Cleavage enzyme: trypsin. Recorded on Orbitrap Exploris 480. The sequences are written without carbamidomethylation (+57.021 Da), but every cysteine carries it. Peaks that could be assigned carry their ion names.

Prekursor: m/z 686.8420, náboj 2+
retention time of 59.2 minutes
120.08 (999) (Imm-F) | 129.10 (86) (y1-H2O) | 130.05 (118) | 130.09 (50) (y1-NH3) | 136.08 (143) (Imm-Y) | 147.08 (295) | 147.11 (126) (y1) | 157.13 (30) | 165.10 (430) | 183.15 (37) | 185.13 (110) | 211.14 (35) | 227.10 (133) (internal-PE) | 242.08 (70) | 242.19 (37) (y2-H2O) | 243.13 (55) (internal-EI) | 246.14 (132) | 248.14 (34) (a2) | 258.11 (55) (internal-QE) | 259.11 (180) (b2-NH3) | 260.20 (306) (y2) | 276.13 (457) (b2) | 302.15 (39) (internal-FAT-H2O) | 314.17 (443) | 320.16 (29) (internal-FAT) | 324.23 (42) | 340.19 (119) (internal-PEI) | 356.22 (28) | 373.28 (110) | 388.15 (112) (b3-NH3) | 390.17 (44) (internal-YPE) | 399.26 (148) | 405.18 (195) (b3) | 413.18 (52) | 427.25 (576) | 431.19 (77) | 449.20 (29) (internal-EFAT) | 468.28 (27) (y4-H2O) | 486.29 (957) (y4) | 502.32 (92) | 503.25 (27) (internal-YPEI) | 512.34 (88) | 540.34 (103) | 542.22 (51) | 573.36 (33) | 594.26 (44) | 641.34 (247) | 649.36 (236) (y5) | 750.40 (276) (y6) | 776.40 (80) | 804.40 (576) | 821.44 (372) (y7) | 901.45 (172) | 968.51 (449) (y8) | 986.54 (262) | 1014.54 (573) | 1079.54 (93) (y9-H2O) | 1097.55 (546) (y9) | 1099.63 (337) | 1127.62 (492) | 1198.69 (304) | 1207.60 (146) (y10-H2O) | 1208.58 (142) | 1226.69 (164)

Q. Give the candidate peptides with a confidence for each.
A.
#1 FQEFATYPEIK (near certain, 99%)

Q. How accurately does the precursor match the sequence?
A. Calculated m/z: 686.8428; error: -1.2 ppm.

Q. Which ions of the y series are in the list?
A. y1, y2, y4, y5, y6, y7, y8 and y9.

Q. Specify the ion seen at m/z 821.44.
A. The peak at m/z 821.44 is the ion y7, which here means the last 7 residues (ATYPEIK), charge 1+.

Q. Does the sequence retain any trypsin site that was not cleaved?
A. The peptide contains none.